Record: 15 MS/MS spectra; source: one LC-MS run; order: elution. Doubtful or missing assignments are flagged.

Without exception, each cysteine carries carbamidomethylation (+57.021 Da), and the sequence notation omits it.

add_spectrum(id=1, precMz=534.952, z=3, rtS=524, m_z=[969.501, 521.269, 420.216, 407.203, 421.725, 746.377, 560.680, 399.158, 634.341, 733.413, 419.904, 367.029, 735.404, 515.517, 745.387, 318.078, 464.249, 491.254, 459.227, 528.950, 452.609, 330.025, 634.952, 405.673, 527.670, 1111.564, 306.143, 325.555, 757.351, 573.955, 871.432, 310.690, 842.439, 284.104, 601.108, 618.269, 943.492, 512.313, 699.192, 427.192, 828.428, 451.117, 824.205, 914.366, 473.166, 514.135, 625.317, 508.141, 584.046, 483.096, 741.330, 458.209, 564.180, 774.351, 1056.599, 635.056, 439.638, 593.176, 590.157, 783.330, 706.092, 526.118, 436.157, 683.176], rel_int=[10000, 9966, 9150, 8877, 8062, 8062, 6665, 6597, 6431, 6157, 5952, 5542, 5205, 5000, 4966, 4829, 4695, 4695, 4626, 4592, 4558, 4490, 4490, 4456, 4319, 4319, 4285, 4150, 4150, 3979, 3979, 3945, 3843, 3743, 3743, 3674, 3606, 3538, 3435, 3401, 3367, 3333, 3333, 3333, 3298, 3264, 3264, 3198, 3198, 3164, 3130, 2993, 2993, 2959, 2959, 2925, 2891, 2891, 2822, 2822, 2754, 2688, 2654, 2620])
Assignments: 420.216 y4; 521.269 y5; 634.341 y6; 733.413 y7; 745.387 y13++; 969.501 b8; 528.950 parent-H2O+++
Candidate: IET(-h2o)MREKVLTSSAR (15%); alternatively IE(-h2o)TMREKVLTSSAR (10%); alternatively IETMRE(-h2o)KVLTSSAR (10%); alternatively anything else (65%)
Localization is not certain.

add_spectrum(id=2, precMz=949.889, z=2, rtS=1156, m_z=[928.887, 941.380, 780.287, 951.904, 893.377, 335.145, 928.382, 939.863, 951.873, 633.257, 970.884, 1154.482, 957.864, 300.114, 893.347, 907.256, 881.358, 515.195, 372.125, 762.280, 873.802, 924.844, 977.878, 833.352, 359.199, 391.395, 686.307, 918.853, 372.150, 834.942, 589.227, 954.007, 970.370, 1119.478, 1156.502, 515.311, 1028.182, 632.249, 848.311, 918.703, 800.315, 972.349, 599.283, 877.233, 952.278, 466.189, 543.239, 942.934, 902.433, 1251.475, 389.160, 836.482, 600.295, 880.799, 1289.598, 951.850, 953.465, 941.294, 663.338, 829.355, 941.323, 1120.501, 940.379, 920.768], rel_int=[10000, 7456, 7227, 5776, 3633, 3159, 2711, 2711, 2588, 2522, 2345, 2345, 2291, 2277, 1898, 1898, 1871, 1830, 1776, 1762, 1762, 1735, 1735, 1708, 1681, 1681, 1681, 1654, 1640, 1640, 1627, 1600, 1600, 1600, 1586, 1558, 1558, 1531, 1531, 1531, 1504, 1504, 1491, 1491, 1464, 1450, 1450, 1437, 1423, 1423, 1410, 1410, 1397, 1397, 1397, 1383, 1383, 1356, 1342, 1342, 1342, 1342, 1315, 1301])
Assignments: 335.145 y2; 780.287 y6; 893.377 y7; 1154.482 y9; 389.160 b3; 1119.478 b10; 762.280 y6-H2O; 1251.475 y10-NH3; 372.125 b3-NH3; 941.380 parent-NH3++
Candidate: GCK(carb)GNANNFLSENDCR (35%); alternatively anything else (65%)

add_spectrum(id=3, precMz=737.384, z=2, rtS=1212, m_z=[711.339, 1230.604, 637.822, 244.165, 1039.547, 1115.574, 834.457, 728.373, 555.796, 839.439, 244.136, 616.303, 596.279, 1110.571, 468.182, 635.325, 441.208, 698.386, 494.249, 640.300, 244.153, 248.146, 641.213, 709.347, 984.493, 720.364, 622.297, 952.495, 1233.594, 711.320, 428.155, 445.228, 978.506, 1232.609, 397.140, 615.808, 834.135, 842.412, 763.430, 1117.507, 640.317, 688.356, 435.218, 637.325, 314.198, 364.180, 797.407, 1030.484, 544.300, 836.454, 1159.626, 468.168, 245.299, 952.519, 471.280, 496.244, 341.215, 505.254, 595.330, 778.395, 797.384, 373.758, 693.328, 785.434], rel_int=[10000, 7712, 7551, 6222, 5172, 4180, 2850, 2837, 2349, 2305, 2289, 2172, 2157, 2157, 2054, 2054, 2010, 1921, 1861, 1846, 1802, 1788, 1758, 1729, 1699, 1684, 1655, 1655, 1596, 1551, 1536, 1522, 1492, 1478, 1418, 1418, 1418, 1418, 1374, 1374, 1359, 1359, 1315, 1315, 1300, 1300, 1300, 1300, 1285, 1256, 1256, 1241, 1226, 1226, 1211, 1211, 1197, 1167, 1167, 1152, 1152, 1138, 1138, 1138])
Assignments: 244.165 y2; 496.244 y4; 640.300 y6; 711.339 y7; 839.439 y8; 952.519 y9; 1039.547 y10; 1110.571 y11; 555.796 y11++; 637.325 y12++; 364.180 b3; 435.218 b4; 635.325 b6; 763.430 b7; 834.457 b8; 978.506 b10; 1115.574 b11; 1230.604 b12; 615.808 b12++; 622.297 y6-H2O; 693.328 y7-H2O; 728.373 parent-H2O++
Candidate: LSYASLKAGSHDPK (99%)
Calculated monoisotopic mass: 1472.7623 Da | Matched intensity: 48% | Bonds covered: 10 of 13 | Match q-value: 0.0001 | Stretches of unproven order: L1-S2, G9-S10, P13-K14

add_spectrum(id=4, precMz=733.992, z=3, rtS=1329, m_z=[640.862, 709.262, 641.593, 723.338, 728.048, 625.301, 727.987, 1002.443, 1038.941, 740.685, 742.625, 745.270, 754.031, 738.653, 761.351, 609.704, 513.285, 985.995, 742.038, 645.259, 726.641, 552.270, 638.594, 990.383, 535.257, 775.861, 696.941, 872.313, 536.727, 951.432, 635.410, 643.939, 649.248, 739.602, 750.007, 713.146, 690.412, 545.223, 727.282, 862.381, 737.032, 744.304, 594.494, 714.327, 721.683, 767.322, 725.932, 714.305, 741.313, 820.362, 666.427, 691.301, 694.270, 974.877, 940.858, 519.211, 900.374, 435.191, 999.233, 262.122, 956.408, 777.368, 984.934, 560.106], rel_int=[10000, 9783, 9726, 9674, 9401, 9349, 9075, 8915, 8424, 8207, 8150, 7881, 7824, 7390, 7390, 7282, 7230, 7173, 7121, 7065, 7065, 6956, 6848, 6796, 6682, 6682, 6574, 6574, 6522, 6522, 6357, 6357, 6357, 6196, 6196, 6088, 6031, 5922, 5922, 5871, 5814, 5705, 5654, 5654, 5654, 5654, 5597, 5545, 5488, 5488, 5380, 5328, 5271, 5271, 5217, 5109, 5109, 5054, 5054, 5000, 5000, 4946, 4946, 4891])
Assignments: no ion series assigned
Candidate: none found

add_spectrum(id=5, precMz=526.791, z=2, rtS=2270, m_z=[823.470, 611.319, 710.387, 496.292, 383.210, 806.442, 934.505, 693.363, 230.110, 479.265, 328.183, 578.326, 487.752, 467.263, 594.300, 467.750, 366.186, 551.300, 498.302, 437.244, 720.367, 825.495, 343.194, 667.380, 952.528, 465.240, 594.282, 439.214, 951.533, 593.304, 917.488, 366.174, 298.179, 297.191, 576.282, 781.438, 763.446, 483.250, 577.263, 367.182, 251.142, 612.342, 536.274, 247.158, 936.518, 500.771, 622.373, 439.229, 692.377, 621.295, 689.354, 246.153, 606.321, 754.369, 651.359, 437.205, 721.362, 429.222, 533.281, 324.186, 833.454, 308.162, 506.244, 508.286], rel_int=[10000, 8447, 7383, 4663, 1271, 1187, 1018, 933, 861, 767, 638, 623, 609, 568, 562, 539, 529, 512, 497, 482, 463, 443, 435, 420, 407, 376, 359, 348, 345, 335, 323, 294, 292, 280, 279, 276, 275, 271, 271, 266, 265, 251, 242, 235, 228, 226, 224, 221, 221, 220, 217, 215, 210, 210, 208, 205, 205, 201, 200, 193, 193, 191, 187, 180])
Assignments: 246.153 y2; 383.210 y3; 496.292 y4; 611.319 y5; 710.387 y6; 823.470 y7; 951.533 y8; 230.110 b2; 343.194 b3; 366.186 y3-NH3; 479.265 y4-NH3; 593.304 y5-H2O; 692.377 y6-H2O; 693.363 y6-NH3; 806.442 y7-NH3; 934.505 y8-NH3; 467.263 y8-H2O++; 467.750 y8-NH3++; 328.183 internal LVD; 366.174 internal DLH; 465.240 internal VDLH; 952.528 y8 13C
Candidate: TQLVDLHAR (99%)
Calculated monoisotopic mass: 1051.5774 Da | Matched intensity: 77% | Bonds covered: 7 of 8 | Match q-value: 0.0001 | Stretches of unproven order: A8-R9

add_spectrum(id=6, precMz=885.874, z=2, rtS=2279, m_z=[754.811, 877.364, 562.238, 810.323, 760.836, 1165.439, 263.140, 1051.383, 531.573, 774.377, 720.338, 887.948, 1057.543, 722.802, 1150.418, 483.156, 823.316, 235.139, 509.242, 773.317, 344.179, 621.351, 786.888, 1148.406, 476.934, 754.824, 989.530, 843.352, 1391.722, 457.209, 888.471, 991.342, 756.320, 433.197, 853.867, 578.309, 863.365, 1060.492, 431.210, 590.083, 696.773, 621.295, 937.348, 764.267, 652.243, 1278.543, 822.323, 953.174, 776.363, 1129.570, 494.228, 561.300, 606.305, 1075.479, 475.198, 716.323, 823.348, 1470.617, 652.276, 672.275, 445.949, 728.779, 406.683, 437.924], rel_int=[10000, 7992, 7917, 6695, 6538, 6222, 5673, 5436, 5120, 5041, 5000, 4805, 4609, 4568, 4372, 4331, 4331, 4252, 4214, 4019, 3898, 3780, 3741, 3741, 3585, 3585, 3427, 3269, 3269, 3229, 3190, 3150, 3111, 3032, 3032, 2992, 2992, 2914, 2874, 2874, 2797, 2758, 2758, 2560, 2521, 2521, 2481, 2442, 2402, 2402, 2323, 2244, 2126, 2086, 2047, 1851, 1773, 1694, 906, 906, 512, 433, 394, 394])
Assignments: 431.210 y3; 562.238 y4; 822.323 y6; 937.348 y7; 1051.383 y8; 1165.439 y9; 1278.543 y10; 754.811 y12++; 263.140 b2; 606.305 b5; 720.338 b6; 1148.406 y9-NH3; 235.139 a2; 877.364 parent-NH3++; 344.179 internal TEL
Candidate: YVTELNNDMEMM(ox)HK (85%); alternatively YVTELNNDMEM(ox)MHK (10%)
Localization is not certain.
Calculated monoisotopic mass: 1769.7423 Da | Matched intensity: 33% | Bonds covered: 8 of 13 | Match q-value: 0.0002 | Stretches of unproven order: Y1-V2, T3-E4, M9-E10, M12-K14

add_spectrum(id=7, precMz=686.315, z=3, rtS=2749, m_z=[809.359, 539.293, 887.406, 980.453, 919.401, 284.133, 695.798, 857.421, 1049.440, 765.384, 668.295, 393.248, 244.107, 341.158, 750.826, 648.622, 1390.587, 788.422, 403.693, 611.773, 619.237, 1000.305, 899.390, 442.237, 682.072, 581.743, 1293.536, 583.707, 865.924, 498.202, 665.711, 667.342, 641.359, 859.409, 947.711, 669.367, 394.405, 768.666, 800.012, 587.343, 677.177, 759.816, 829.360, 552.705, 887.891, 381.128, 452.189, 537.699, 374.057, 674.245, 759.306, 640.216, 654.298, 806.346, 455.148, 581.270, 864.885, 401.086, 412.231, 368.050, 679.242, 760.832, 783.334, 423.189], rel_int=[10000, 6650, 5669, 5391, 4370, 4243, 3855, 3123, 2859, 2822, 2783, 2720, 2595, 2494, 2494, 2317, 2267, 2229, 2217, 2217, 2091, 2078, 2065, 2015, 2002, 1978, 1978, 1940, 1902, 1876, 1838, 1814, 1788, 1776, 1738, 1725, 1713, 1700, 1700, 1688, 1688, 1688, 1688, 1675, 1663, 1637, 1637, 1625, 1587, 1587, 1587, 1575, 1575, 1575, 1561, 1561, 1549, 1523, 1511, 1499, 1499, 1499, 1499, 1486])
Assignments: 393.248 y3; 668.295 y5; 919.401 y7; 581.743 y9++; 1390.587 y11; 695.798 y11++; 759.816 y12++; 809.359 y13++; 887.406 y15++; 980.453 y16++; 284.133 b2; 341.158 b3; 539.293 b5; 667.342 b6; 750.826 y12-H2O++; 442.237 internal WGVV
Candidate: PWGVVQVENENHCDFVK (99%)
Calculated monoisotopic mass: 2055.9473 Da | Matched intensity: 41% | Bonds covered: 10 of 16 | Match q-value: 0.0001 | Stretches of unproven order: V7-E8, N9-E10, N11-H12, C13-D14, F15-K17

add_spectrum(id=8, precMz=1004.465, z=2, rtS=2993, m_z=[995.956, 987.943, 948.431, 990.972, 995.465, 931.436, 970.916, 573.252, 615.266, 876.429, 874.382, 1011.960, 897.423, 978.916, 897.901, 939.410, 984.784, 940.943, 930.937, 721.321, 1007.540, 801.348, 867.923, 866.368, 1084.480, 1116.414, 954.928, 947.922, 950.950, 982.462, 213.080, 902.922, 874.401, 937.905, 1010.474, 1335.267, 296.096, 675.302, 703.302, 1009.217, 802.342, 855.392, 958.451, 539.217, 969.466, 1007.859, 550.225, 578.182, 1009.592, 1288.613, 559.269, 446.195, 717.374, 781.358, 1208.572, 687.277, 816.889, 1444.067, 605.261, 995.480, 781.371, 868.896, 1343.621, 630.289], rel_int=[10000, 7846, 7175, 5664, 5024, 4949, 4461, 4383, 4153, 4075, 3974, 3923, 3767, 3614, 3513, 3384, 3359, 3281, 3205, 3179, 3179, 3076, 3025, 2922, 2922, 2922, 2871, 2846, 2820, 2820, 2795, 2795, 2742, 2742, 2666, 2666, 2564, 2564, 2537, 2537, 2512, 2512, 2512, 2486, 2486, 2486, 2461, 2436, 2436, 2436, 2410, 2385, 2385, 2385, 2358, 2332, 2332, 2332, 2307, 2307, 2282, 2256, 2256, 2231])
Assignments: no ion series assigned
Candidate: none found

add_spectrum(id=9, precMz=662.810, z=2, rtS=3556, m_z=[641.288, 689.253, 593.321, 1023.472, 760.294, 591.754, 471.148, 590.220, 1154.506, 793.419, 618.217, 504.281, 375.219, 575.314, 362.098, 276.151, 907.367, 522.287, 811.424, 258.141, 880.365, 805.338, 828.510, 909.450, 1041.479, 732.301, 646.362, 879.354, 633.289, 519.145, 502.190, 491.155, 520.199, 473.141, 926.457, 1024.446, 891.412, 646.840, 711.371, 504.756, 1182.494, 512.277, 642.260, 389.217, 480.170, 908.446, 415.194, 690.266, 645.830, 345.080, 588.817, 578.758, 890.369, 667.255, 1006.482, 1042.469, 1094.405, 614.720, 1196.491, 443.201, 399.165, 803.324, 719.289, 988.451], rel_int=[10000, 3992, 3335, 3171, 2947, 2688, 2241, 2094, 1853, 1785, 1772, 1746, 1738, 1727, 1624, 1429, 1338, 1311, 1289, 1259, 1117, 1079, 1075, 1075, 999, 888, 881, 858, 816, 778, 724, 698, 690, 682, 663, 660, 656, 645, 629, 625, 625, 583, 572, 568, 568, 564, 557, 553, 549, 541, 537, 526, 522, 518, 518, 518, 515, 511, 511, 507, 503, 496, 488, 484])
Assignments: 276.151 y2; 375.219 y3; 522.287 y4; 593.321 y5; 811.424 y7; 926.457 y8; 1023.472 y9; 1154.506 y10; 399.165 b4; 732.301 b7; 803.324 b8; 258.141 y2-H2O; 504.281 y4-H2O; 575.314 y5-H2O; 793.419 y7-H2O; 908.446 y8-H2O; 389.217 internal AAFV; 491.155 internal MD(-h2o)DF
Candidate: AVMD(-h2o)DFAAFVEK (60%); alternatively AVMDD(-h2o)FAAFVEK (25%); alternatively anything else (15%)
Localization is not certain.

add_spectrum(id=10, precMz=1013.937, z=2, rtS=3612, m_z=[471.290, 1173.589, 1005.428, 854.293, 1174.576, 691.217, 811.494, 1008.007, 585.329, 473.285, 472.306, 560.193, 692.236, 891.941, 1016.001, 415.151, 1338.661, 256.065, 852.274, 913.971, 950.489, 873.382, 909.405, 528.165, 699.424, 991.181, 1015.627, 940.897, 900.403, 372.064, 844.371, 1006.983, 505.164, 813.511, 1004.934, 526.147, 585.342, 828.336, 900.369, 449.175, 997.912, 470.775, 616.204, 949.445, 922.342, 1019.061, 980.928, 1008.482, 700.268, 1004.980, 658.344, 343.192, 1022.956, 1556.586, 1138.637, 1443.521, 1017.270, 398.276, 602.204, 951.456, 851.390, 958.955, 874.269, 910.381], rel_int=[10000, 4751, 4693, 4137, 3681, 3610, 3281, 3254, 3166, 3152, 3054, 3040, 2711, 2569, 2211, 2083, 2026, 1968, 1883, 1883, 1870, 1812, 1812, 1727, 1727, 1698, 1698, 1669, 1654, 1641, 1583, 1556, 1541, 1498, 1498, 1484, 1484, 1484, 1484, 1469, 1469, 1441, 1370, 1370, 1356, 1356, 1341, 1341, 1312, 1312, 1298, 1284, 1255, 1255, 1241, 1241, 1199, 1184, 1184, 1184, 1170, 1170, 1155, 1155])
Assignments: 471.290 y4; 585.329 y5; 811.494 y7; 1173.589 y10; 560.193 b5; 691.217 b6; 854.293 b7; 1556.586 b13; 1004.934 parent-H2O++; 1005.428 parent-NH3++
Candidate: PNMCGMYCSDLLNPNLK (60%); alternatively anything else (40%)

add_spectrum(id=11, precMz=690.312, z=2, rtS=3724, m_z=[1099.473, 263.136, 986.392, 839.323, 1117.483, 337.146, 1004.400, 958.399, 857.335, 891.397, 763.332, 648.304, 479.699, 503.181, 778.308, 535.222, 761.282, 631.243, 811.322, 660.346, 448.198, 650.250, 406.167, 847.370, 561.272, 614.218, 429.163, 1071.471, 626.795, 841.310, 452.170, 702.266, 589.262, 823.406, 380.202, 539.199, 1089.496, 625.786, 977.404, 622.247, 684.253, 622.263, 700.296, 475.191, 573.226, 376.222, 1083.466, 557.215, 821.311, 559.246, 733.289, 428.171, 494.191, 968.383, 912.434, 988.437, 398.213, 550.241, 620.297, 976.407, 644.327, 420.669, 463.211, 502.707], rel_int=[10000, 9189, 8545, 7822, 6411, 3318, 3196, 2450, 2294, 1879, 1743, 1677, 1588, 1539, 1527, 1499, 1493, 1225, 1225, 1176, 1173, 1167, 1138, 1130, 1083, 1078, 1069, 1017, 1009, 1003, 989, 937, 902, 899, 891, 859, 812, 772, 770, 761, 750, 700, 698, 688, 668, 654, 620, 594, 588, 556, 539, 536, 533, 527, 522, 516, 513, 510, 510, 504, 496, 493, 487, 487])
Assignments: 263.136 y2; 376.222 y3; 660.346 y5; 823.406 y6; 625.786 y10++; 557.215 b5; 857.335 b7; 1004.400 b8; 502.707 b8++; 1117.483 b9; 559.246 b9++; 337.146 b3-H2O; 452.170 b4-H2O; 539.199 b5-H2O; 702.266 b6-H2O; 839.323 b7-H2O; 986.392 b8-H2O; 494.191 b8-NH3++; 1099.473 b9-H2O; 550.241 b9-H2O++; 976.407 a8; 1089.496 a9; 398.213 internal HFL; 428.171 internal PQDS; 503.181 internal DSYH; 535.222 internal SYHF
Candidate: EPQDSYHFLPF (99%)
Calculated monoisotopic mass: 1378.6194 Da | Matched intensity: 63% | Bonds covered: 6 of 10 | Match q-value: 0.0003 | Stretches of unproven order: P2-S5, P10-F11

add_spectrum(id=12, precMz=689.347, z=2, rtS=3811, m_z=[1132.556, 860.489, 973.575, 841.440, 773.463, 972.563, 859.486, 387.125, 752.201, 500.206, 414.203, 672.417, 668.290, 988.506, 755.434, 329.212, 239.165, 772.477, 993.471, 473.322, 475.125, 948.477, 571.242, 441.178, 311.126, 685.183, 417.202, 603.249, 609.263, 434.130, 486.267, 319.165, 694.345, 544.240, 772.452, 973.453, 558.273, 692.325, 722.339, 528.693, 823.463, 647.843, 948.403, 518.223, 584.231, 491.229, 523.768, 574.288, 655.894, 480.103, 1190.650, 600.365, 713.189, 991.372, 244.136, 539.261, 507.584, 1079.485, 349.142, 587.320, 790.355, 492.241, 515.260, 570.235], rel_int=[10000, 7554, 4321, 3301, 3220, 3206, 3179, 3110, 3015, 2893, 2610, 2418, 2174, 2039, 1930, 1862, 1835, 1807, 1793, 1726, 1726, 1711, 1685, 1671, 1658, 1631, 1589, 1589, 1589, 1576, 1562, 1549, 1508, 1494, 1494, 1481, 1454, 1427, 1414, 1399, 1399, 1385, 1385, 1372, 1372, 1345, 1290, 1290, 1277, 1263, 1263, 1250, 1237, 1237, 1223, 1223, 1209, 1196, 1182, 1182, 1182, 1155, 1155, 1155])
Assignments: 672.417 y6; 773.463 y7; 860.489 y8; 973.575 y9; 518.223 b5; 755.434 y7-H2O; 587.320 y11-H2O++
Candidate: DASMLSTAQ(deam)ALLR (65%); alternatively anything else (35%)

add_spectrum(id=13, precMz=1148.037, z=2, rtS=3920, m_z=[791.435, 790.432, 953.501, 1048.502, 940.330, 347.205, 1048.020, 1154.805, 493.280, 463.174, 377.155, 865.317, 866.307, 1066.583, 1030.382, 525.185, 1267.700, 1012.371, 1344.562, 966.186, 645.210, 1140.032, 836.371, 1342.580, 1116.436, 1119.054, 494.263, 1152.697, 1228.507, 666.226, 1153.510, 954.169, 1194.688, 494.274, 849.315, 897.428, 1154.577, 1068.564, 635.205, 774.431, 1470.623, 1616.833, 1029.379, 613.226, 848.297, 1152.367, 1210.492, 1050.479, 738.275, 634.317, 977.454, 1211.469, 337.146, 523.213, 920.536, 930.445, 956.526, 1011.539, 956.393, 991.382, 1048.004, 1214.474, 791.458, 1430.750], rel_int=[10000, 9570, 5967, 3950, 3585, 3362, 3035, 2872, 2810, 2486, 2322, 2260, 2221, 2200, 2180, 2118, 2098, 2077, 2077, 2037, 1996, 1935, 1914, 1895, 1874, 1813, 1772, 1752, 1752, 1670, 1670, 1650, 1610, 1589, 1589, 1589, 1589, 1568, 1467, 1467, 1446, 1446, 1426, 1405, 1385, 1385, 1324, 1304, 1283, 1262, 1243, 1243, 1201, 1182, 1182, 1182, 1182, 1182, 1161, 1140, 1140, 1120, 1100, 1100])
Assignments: 493.280 y4; 790.432 y7; 953.501 y8; 1066.583 y9; 866.307 b9; 1029.379 b10; 1342.580 b13; 848.297 b9-H2O; 1012.371 b10-NH3; 1211.469 b12-H2O
Candidate: SN(deam)YGEEGGAYSLLYPTVFAQK (55%); alternatively anything else (45%)

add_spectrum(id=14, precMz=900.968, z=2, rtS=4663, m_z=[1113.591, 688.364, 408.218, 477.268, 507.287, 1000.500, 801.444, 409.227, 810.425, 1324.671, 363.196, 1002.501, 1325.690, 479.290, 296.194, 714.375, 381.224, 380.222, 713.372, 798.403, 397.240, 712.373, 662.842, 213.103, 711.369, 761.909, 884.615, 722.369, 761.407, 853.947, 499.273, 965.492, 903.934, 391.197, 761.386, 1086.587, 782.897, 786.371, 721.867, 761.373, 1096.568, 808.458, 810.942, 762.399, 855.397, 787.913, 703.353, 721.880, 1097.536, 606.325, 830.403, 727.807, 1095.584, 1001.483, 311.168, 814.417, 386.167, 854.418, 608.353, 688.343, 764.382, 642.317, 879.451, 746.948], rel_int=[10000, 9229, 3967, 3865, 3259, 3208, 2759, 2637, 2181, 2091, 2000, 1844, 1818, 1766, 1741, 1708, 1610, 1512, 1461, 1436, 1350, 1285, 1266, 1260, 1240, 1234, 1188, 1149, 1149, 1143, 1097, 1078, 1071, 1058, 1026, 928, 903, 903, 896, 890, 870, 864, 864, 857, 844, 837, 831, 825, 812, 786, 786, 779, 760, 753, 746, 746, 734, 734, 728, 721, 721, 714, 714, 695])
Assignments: 380.222 y3; 477.268 y4; 688.364 y6; 801.444 y7; 713.372 b7; 814.417 b8; 1000.500 b9; 1113.591 b10; 1324.671 b12; 1095.584 b10-H2O; 1096.568 b10-NH3; 296.194 internal PVV; 311.168 internal NPV; 397.240 internal PVLS; 408.218 internal PNPV; 507.287 internal PNPVV
Candidate: TPVLSSQTWLPNPVVY (85%); alternatively anything else (15%)
Calculated monoisotopic mass: 1799.9458 Da | Matched intensity: 47% | Bonds covered: 6 of 15 | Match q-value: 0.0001 | Stretches of unproven order: T1-Q7, P11-N12, V14-Y16

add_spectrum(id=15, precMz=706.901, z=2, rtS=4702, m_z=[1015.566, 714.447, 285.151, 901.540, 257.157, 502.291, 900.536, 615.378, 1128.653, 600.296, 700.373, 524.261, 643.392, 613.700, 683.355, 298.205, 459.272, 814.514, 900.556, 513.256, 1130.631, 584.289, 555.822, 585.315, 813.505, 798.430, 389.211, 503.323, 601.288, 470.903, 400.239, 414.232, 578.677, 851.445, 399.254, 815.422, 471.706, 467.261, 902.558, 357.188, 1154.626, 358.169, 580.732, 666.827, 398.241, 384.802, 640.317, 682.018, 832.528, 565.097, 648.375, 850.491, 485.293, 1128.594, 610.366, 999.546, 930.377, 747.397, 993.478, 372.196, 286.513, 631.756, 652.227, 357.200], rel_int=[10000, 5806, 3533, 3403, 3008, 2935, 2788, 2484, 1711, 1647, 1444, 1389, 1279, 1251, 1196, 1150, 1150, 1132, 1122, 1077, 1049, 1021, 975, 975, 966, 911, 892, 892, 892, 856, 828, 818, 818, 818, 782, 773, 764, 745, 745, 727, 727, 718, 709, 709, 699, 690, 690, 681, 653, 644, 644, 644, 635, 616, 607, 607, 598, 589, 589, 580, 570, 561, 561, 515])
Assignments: 389.211 y4; 502.291 y5; 615.378 y6; 714.447 y7; 813.505 y8; 900.556 y9; 1015.566 y10; 1128.653 y11; 285.151 b3; 398.241 b4; 513.256 b5; 600.296 b6; 798.430 b8; 555.822 y11-H2O++; 648.375 y13-NH3++; 257.157 a3; 399.254 internal SVVI
Candidate: (carb)-GALLDSVVILGGQK (90%)
Calculated monoisotopic mass: 1411.8035 Da | Matched intensity: 48% | Bonds covered: 8 of 13 | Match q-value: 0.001 | Stretches of unproven order: G1-L3, G11-K14

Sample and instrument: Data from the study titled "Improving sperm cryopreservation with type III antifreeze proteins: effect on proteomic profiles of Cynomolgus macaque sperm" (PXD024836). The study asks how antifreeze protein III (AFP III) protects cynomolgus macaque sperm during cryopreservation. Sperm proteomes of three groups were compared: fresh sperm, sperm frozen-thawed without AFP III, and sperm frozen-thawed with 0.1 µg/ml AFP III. Conditions of this sample: organism: Macaca fascicularis; material: sperm. Protease used: trypsin. Spectra were acquired on timsTOF Pro.